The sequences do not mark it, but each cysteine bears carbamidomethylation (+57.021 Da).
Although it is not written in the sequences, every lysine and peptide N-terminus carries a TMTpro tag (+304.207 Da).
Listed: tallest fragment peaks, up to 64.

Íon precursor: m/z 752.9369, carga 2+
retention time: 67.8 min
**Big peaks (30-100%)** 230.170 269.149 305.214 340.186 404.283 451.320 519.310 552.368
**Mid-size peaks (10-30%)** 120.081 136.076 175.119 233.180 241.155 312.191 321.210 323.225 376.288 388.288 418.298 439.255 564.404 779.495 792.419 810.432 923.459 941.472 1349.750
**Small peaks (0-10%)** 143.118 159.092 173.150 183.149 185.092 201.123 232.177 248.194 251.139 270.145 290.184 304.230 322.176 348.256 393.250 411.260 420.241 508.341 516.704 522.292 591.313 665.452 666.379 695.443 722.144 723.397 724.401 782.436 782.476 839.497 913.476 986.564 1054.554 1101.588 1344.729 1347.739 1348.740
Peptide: VDFGSMLK (prob. 0.99)
Modifications: only the fixed ones; Chemical formula: C56[13C]14H115N11[15N]4O18S; Monoisotopic mass: 1503.8616 Da; Share of listed intensity explained: 45%; Bonds covered: 7 of 7; Taxon: Rattus norvegicus; Precursor neutral mass: 1503.859 Da
Marked peaks: 451.320 y1 | 519.310 b2 | 305.214 whole tag | 404.283 b1 | 376.288 a1 | 810.432 b5 | 564.404 y2 | 120.081 immonium F | 941.472 b6 | 792.419 b5-H2O | 923.459 b6-H2O | 666.379 b3 | 1054.554 b7 | 695.443 y3 | 839.497 y5 | 986.564 y6 | 913.476 a6 | 782.476 y4 | 782.436 a5 | 723.397 b4 | 1101.588 y7

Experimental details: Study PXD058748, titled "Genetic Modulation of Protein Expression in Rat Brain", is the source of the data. In terms of species, the sample is from Rattus norvegicus. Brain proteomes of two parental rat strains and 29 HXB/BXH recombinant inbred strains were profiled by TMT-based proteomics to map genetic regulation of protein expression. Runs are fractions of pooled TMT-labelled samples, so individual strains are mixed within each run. Sample conditions: material: whole brain. Enzymatic digestion was performed using trypsin. Which instrument and fragmentation? Orbitrap Fusion and HCD.